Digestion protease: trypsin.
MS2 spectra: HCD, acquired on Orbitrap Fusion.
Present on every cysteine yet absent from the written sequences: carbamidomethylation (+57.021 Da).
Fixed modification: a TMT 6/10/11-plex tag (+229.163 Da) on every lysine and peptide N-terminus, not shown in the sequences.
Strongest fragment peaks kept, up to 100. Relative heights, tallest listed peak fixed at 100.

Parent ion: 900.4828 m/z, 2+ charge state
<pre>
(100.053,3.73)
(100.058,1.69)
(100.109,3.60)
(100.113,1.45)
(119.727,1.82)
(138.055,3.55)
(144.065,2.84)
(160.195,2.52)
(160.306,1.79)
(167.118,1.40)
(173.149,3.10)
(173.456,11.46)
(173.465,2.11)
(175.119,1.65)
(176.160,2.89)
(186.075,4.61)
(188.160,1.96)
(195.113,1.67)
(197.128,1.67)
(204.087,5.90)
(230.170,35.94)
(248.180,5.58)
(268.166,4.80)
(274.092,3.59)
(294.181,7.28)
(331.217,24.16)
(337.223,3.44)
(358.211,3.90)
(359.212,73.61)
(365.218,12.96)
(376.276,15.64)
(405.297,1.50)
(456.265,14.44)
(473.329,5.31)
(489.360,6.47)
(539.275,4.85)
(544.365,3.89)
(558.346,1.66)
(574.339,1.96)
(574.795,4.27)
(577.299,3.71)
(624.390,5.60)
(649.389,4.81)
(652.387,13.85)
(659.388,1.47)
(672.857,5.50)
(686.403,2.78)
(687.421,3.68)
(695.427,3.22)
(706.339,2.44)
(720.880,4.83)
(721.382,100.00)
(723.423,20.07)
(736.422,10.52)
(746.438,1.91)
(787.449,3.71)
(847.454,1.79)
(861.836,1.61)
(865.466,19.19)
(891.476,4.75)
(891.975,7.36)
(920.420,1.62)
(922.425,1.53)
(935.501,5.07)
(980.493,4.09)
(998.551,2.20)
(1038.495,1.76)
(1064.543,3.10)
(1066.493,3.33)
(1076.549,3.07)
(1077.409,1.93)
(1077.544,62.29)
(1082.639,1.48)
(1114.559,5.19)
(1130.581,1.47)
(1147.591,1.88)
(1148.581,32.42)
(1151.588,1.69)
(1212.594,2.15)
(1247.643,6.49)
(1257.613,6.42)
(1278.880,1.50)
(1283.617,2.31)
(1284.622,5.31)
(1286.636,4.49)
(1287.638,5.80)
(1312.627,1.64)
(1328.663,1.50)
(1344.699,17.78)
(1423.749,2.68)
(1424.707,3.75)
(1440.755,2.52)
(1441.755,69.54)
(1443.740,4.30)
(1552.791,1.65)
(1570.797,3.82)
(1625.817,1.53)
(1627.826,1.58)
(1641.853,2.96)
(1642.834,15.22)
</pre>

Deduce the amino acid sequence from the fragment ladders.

The neutral mass calculated from the precursor m/z 900.4828 and charge 2+ is 1798.951 Da.

y ladder (C-terminus first), start = water + proton (19.018):
y1 376.276: +357.258 = K(+229.16)
y2 489.360: +113.084 = L/I
y3 649.389: +160.029 = C(+57.02)
y4 736.422: +87.033 = S
y5 865.466: +129.044 = E
y6 980.493: +115.027 = D
y7 1077.544: +97.051 = P
y8 1148.581: +71.037 = A
y9 1247.643: +99.062 = V
y10 1344.699: +97.056 = P
y11 1441.755: +97.056 = P
Subtract the last y ion from the whole peptide (MH+): 358.20 = E with the terminal +229.16

b series from the N-terminal end, starting value H+ (1.007):
b1 359.212: +358.205 = E with the terminal +229.16
b2 456.265: +97.053 = P
b4 652.387: +196.122 = a gap consistent with P + V
b5 723.423: +71.036 = A
b7 935.501: +212.078 = a gap consistent with D + P
b8 1064.543: +129.042 = E
b9 1151.588: +87.045 = S
From the last b ion to the whole peptide (MH+ - H2O): 630.36 = an unread stretch

The peptide that matches is EPPVAPDESCLK, with a calculated mass of 1798.954 Da. The mass differences alone cannot distinguish L from I.

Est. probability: 99%
Peak labels:
  721.382 y11++
  359.212 b1
  1441.755 y11
  1077.544 y7
  230.170 cleaved tag
  1148.581 y8
  331.217 a1
  723.423 b5
  865.466 y5
  1344.699 y10
  376.276 y1
  456.265 b2
  652.387 b4
  365.218 internal PPVA
  736.422 y4
  891.975 p-NH3++
  294.181 internal PPV
  1247.643 y9
  489.360 y2
  624.390 a4
  672.857 y10++
  935.501 b7
  539.275 y7++
  649.389 y3
  268.166 internal PVA
  891.476 p-H2O++
  574.795 y8++
  980.493 y6
  577.299 internal PPVAPD
  695.427 a5
  1064.543 b8
  1423.749 y11-H2O
  847.454 y5-H2O
  1151.588 b9
  195.113 internal PP
  197.128 internal PV
  1130.581 y8-H2O
  167.118 internal PP-CO